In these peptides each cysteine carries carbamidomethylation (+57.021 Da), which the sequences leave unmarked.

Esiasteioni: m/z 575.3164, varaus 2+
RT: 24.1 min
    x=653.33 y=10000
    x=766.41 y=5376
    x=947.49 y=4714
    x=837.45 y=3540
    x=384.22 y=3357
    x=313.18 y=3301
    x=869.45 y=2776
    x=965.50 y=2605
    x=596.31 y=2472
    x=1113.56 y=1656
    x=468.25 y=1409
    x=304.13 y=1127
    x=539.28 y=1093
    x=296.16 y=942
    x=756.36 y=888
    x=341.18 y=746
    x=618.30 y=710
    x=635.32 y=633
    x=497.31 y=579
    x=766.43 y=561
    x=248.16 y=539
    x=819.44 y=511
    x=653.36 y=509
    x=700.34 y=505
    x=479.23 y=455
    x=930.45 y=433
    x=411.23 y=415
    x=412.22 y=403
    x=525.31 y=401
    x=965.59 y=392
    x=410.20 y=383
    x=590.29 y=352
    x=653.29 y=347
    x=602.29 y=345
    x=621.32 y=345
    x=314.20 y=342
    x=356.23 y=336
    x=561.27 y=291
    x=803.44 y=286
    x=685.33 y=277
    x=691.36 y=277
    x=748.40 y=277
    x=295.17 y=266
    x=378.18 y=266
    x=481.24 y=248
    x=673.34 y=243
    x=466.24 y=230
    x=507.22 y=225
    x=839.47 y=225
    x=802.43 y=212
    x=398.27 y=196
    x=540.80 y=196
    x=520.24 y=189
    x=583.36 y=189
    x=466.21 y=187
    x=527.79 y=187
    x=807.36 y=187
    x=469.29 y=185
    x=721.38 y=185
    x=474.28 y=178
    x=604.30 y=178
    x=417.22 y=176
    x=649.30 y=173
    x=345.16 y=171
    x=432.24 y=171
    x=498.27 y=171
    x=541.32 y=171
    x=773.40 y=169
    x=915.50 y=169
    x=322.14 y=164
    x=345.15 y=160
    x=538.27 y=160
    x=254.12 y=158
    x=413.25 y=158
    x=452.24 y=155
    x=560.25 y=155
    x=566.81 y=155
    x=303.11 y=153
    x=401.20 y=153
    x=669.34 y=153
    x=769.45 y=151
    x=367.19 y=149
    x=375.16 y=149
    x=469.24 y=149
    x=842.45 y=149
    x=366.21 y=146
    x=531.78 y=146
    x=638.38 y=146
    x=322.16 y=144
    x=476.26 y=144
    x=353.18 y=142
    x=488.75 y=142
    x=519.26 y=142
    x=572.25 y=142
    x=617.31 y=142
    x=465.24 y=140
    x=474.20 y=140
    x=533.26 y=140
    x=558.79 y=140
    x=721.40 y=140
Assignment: AIQALGGAGYTK [confident, 99%]
Mods: none | Theoretical neutral mass: 1148.6190 Da | Precursor mass error: -0.6 ppm | Share of listed intensity explained: 66% | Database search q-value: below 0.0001 | Stretches of unproven order: A1-I2, T11-K12
Annotation: 248.16: y2+, 411.23: y3+, 468.25: y4+, 539.28: y5+, 596.31: y6+, 653.33: y7+, 766.41: y8+, 837.45: y9+, 965.50: y10+, 313.18: b3+, 384.22: b4+, 497.31: b5+, 635.32: y7-H2O+, 748.40: y8-H2O+, 819.44: y9-H2O+, 947.49: y10-H2O+, 295.17: b3-H2O+, 296.16: b3-NH3+, 366.21: b4-H2O+, 367.19: b4-NH3+, 721.40: b9-H2O+, 356.23: a4+, 566.81: p-NH3++, 304.13: int(GYT-H2O), 322.14: int(GYT)

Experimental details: This one is from Caulobacter vibrioides NA1000. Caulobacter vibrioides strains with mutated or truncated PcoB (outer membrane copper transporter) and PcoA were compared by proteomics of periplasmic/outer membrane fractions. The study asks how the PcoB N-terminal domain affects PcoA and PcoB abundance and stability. Conditions of this sample: strain: NA1000; medium: PYE. Proteolysis was carried out with trypsin. The instrument was timsTOF Pro.